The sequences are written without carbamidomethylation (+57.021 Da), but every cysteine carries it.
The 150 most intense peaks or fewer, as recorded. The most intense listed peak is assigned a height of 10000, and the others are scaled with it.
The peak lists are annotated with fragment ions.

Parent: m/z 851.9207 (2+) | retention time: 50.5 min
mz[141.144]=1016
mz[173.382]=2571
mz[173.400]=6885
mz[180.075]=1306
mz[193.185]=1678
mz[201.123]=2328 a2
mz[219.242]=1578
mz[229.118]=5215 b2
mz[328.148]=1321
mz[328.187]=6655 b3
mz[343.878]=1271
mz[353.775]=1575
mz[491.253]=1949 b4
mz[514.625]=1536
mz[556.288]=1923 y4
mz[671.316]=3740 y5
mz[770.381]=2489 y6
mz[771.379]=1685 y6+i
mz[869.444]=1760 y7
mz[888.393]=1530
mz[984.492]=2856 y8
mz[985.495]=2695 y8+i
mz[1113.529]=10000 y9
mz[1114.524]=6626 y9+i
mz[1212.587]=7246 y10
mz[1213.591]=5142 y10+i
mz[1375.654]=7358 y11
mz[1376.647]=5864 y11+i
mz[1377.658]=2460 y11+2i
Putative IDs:
1) DLVYVEDVVDAFYR (99%)
Elemental formula: C79H115N17O25
Mass error: +1.1 ppm
Bond coverage: 9 of 13
Taxon: Ferrimicrobium acidiphilum
Neutral mass: 1701.827 Da

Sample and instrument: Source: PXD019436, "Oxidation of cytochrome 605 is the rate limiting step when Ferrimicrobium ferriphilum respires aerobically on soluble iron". Species sampled: Ferrimicrobium acidiphilum DSM 19497. Recorded for this sample: run type: fraction series; strain: DSM 19497; material: cells; fraction: basic reverse phase fraction 10. Proteins were proteolysed with trypsin. Setup: Orbitrap Fusion, HCD.